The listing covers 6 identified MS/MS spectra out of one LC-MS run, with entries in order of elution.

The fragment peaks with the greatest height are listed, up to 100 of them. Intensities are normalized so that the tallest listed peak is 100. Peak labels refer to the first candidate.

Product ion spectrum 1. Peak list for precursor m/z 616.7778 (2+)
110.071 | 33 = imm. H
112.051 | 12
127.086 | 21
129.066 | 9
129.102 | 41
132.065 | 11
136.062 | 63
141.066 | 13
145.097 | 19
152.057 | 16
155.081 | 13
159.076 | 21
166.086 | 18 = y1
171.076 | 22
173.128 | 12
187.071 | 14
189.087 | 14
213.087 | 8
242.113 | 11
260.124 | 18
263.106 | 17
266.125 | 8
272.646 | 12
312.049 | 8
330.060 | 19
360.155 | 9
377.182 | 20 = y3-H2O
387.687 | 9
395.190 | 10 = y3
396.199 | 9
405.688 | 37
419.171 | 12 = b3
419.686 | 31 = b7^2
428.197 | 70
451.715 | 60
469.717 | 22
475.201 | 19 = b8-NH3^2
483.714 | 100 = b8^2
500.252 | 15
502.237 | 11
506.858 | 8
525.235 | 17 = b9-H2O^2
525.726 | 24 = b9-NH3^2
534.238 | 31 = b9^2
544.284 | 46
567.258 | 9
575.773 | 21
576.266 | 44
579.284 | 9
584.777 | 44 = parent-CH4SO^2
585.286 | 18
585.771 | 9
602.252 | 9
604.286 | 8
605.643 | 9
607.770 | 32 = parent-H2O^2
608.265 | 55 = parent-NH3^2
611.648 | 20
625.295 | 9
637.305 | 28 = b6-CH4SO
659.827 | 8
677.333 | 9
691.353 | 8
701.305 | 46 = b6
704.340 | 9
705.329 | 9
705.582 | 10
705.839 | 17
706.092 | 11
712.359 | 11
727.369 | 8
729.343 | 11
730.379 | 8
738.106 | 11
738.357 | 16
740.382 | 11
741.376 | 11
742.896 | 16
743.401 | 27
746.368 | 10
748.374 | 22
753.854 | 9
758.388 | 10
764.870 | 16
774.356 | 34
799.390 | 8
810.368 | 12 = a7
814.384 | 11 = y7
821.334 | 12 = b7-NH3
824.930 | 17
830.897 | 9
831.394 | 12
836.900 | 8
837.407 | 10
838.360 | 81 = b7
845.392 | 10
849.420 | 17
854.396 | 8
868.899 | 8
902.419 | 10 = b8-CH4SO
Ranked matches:
  RDM(ox)PANHQTF, firm

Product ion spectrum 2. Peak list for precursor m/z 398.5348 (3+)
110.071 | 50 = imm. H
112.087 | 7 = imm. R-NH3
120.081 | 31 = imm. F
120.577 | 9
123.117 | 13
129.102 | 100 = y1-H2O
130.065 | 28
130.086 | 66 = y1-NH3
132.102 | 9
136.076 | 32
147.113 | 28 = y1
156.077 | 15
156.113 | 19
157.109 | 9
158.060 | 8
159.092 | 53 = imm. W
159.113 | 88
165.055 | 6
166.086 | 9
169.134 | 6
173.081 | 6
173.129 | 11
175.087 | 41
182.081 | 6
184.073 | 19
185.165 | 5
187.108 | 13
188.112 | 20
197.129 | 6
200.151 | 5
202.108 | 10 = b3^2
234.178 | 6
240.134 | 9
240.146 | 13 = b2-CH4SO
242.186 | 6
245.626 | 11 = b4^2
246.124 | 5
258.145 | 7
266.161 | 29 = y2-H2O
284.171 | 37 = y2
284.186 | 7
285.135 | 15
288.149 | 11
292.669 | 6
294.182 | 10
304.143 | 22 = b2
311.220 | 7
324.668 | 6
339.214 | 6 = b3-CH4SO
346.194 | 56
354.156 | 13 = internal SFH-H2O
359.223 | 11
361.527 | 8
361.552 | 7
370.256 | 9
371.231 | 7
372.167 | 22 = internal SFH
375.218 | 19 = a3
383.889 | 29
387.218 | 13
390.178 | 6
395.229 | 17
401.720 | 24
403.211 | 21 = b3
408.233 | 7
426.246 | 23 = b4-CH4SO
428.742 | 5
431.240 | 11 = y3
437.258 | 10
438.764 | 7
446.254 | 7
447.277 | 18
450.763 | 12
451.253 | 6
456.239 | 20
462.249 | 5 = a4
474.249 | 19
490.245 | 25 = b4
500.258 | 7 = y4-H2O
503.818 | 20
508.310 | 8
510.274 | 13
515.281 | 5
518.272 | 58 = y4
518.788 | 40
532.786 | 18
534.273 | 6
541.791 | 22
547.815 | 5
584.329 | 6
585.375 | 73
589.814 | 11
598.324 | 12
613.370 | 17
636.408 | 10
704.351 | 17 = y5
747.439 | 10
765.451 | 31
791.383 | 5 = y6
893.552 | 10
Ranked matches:
  RM(ox)VSWSFHK, firm
Further peaks fit a co-eluting peptide: SVLKEKITFK/3 at m/z 398.25, with 187.108 (b2); 294.182 (y2); 395.229 (y3); 508.310 (y4); 636.408 (y5); 765.451 (y6)

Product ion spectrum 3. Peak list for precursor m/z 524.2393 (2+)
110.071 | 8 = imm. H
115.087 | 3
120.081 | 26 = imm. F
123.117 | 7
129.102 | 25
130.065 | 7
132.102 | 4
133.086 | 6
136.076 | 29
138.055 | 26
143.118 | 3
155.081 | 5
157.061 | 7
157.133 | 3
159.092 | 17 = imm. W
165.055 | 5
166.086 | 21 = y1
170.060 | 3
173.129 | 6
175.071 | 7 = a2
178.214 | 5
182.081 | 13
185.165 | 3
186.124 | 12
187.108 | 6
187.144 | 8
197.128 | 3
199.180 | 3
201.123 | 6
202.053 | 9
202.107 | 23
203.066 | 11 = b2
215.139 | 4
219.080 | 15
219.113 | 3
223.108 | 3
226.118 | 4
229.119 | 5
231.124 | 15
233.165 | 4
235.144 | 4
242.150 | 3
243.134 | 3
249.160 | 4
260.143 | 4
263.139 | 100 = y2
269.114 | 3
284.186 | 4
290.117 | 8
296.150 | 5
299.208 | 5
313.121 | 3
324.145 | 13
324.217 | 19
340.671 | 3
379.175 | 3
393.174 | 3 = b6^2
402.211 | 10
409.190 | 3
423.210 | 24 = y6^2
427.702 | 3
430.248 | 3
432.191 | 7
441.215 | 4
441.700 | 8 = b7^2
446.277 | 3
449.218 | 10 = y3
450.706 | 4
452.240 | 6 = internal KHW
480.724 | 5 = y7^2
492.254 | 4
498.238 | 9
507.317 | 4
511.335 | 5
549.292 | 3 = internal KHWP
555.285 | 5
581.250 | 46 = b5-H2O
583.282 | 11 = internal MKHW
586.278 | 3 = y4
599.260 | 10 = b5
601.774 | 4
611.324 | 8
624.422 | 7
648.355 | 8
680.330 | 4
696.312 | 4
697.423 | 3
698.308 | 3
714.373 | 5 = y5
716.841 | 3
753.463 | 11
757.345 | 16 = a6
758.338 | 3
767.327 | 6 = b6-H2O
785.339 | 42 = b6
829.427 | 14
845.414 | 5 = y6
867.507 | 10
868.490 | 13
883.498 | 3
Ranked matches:
  SDMKHWPF, firm

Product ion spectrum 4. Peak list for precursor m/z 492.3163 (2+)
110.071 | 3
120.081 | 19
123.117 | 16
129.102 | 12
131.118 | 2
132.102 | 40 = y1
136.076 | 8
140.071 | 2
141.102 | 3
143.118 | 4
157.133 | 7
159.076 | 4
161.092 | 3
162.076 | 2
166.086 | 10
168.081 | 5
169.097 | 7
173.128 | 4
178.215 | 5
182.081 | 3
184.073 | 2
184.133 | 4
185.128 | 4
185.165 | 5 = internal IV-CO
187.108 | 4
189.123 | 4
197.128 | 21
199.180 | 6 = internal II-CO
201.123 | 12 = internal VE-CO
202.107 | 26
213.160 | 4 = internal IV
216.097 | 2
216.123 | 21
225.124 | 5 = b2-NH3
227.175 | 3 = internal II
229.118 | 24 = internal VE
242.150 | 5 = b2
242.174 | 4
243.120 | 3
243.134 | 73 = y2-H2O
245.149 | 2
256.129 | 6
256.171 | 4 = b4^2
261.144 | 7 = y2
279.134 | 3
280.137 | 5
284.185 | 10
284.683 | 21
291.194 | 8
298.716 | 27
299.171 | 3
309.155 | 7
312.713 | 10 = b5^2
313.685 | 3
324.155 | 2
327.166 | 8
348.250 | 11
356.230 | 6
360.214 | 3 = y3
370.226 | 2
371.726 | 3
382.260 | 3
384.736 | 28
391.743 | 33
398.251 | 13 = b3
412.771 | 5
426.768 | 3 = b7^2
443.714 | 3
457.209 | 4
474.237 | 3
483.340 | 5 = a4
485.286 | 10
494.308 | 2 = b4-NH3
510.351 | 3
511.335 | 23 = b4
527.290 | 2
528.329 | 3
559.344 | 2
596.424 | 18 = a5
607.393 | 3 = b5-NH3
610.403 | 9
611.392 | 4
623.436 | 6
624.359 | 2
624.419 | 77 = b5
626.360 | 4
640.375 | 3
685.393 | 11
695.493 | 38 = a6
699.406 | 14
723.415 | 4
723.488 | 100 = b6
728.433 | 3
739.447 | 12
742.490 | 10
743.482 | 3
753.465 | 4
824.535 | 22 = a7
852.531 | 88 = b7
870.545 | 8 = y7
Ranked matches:
  LQRIIVEL, firm

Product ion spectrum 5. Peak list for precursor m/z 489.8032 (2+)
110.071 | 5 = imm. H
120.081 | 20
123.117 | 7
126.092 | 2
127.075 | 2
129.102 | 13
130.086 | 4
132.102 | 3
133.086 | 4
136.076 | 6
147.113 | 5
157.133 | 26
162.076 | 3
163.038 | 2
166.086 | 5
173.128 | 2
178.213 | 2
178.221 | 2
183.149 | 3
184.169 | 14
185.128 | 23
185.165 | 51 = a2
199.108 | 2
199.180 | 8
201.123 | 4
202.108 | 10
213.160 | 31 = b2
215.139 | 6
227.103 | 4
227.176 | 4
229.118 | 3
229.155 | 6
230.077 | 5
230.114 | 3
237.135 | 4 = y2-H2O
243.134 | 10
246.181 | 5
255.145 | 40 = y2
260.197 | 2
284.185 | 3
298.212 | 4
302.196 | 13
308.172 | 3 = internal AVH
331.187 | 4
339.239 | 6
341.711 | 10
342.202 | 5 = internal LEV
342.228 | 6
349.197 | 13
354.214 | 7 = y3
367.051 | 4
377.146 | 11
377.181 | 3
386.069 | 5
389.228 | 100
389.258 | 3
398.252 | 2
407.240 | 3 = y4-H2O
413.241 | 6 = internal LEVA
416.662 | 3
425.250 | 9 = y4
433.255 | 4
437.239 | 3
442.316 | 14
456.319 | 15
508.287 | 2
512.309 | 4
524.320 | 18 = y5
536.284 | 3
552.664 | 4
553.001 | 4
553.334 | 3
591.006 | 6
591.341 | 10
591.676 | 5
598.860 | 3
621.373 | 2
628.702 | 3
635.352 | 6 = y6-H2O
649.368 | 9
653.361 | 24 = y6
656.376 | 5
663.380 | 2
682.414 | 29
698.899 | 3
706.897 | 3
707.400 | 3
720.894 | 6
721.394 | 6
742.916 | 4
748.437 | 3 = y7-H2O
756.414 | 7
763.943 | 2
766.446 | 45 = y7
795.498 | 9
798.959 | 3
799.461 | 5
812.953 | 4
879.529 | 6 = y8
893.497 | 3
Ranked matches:
  VLLEVAVHV, firm

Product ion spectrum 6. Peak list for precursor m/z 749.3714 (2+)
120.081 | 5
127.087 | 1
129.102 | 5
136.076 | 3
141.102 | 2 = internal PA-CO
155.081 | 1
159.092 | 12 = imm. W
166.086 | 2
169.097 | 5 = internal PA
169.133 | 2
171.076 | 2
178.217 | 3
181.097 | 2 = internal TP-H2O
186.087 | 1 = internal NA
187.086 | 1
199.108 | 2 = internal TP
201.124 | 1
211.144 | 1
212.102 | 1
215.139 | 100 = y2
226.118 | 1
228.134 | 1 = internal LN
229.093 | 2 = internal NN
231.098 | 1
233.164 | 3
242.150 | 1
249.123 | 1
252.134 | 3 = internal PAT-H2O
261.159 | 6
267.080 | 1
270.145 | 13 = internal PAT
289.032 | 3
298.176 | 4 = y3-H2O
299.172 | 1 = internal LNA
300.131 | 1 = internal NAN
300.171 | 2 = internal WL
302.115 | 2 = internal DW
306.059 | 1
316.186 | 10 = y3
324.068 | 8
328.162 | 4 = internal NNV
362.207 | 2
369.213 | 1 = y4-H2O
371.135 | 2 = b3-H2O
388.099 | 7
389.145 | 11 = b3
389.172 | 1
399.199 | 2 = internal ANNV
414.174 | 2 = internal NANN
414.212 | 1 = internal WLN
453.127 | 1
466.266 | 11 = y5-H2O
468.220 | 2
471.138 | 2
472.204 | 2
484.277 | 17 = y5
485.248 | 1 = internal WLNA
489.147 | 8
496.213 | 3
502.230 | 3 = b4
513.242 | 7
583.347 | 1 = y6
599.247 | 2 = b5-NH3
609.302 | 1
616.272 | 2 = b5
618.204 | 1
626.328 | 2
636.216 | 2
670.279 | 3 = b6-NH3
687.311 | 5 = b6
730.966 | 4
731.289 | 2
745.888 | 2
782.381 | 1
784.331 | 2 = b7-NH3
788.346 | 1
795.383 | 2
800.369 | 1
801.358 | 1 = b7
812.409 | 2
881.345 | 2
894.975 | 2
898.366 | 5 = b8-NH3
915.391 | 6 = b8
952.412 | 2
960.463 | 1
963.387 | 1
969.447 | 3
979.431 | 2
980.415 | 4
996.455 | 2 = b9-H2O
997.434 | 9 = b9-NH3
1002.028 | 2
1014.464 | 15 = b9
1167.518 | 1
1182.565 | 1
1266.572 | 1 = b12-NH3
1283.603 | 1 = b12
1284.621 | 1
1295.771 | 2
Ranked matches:
  SDWLNANNVPATPV, firm

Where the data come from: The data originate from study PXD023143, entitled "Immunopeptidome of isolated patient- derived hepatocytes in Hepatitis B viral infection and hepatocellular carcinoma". The sample was prepared from Homo sapiens. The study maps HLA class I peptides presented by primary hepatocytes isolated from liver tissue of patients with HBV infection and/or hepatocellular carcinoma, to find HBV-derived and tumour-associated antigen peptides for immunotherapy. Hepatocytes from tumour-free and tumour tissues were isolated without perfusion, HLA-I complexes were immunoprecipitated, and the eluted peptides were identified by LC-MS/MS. Sample details: extract: HLA-I bound peptides (immunoprecipitation). Keep in mind that nobody digested this sample with a protease before measuring it. Instrument: Orbitrap Fusion Lumos, HCD.